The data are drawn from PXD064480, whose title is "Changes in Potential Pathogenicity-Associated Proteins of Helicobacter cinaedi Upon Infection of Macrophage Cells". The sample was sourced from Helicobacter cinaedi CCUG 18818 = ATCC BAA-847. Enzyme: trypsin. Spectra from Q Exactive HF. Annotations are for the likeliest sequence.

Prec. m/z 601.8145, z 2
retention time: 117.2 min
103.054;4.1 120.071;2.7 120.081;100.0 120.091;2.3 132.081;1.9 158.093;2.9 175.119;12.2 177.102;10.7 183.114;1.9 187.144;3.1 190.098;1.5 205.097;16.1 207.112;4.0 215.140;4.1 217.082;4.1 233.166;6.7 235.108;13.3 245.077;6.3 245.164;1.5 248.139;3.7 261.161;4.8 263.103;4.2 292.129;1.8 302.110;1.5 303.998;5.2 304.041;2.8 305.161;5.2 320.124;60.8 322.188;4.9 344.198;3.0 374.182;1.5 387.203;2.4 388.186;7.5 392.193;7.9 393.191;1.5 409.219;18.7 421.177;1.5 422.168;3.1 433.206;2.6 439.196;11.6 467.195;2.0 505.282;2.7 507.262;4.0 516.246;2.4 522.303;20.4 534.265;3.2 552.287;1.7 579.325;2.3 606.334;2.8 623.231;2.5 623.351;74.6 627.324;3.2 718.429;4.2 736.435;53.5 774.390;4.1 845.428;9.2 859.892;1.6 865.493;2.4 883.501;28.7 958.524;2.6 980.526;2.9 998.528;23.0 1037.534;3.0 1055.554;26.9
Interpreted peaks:
m/z 120.081: Imm-F
m/z 158.093: y1-NH3
m/z 175.119: y1
m/z 177.102: a2
m/z 187.144: internal LT-CO
m/z 205.097: b2
m/z 207.112: internal SF-CO
m/z 215.140: internal LT
m/z 233.166: internal FL-CO
m/z 235.108: internal SF
m/z 261.161: internal FL
m/z 263.103: internal DF
m/z 292.129: a3
m/z 302.110: b3-H2O
m/z 305.161: y2-NH3
m/z 320.124: b3
m/z 322.188: y2
m/z 392.193: y3-NH3
m/z 409.219: y3
m/z 433.206: internal GDFL
m/z 439.196: a4
m/z 467.195: b4
m/z 505.282: y4-NH3
m/z 522.303: y4
m/z 623.351: y5
m/z 718.429: y6-H2O
m/z 736.435: y6
m/z 865.493: y7-H2O
m/z 883.501: y7
m/z 980.526: y8-H2O
m/z 998.528: y8
m/z 1037.534: y9-H2O
m/z 1055.554: y9
Best candidate: FGDFLTISFR, probability 0.99
Modified residues: none
Formula: C58H83N13O15
Calculated mass: 1201.6132 Da
Mass error: +1.1 ppm
Bonds covered: 9 of 9
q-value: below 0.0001
Residues whose order the peaks leave open: none